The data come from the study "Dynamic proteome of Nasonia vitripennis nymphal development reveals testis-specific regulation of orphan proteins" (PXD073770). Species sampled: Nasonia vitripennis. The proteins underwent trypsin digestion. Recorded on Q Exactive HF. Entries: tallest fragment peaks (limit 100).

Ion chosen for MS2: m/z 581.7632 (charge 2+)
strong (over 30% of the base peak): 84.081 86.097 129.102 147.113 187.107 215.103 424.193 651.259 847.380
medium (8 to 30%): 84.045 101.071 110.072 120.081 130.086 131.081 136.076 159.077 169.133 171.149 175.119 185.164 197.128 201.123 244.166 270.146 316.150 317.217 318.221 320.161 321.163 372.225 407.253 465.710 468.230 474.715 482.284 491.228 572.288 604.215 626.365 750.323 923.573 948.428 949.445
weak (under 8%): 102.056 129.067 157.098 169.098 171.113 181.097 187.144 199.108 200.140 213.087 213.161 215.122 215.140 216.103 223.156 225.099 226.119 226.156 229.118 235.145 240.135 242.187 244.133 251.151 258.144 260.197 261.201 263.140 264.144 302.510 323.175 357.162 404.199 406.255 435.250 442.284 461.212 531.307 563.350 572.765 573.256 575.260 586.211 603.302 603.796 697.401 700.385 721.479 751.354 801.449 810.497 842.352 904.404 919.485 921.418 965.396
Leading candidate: DVTPVC[+57.0215]SC[+57.0215]PK
How sure: 99%
Modifications: carbamidomethylation on C6 and carbamidomethylation on C8
Monoisotopic mass: 1161.5158 Da
Matched intensity: 58%
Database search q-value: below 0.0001
Measured neutral mass: 1161.512 Da
Ion assignments:
m/z 147.11: y1
m/z 244.17: y2
m/z 404.20: y3
m/z 491.23: y4
m/z 651.26: y5
m/z 750.32: y6
m/z 847.38: y7
m/z 424.19: y7++
m/z 948.43: y8
m/z 474.72: y8++
m/z 215.10: b2
m/z 316.15: b3
m/z 129.10: y1-H2O
m/z 130.09: y1-NH3
m/z 226.16: y2-H2O
m/z 465.71: y8-H2O++
m/z 187.11: a2
m/z 572.77: precursor-H2O++
m/z 573.26: precursor-NH3++
m/z 169.13: internal PV-CO
m/z 171.11: internal TP-CO
m/z 181.10: internal TP-H2O
m/z 197.13: internal PV
m/z 199.11: internal TP
m/z 201.12: internal VT
m/z 357.16: internal PVC[+57.0215]
m/z 84.08: Imm-K-NH3